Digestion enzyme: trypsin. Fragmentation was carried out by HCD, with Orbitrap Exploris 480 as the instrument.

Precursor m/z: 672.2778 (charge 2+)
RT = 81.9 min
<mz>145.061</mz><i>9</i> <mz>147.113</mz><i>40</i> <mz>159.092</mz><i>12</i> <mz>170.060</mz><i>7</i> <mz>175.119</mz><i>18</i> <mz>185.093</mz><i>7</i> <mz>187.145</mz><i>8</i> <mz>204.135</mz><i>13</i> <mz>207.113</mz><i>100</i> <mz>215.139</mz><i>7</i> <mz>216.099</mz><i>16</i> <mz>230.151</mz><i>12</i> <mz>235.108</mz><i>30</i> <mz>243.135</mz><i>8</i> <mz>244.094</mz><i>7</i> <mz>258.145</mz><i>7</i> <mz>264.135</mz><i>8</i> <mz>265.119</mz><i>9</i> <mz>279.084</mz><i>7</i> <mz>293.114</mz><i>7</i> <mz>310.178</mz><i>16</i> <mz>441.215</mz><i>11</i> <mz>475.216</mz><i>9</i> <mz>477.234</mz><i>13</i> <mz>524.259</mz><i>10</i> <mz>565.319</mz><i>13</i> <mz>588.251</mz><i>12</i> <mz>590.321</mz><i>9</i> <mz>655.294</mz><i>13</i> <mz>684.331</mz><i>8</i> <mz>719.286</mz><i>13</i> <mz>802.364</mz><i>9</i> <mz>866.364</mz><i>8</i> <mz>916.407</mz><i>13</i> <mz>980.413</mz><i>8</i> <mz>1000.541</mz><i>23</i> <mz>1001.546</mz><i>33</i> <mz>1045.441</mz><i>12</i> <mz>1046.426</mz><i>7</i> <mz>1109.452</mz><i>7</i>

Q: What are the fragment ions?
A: y1 147.113, y2 310.178, y3 441.215, y4 588.251, y5 719.286, y6 866.364, y7 980.413, y8 1109.452, b2 235.108, y5-CH4SO 655.294, y6-CH4SO 802.364, y7-CH4SO 916.407, a2 207.113, EN-CO internal 216.099, EN internal 244.094, YE-CO internal 265.119, MM(ox) internal 279.084, YE internal 293.114

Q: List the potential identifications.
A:
  AYENFMM(ox)MYK (good, 90%)
  AYENFMMM(ox)YK (speculative, 5%)

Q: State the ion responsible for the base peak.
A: That's a2 at m/z 207.113, in other words the first 2 residues (AY), charge 1+, minus CO.

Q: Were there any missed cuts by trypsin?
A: Zero missed sites.